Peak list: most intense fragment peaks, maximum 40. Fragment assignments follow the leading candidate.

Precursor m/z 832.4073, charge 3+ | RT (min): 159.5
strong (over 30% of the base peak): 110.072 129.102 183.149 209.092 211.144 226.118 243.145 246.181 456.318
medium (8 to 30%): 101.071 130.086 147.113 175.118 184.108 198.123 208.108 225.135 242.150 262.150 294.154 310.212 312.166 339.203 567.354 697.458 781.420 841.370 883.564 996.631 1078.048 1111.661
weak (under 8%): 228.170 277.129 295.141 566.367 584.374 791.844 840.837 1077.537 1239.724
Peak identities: none
Plausible peptides: no confident match
Measured neutral mass: 2494.200 Da

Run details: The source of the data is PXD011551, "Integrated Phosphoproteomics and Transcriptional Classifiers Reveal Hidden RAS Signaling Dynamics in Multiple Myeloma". Source organism: Homo sapiens. Sample conditions: health: multiple myeloma; strain: MM.1S; extract: phosphopeptide enrichment (Fe3+-IMAC). The protease here was trypsin. Measured on Q Exactive Plus (HCD).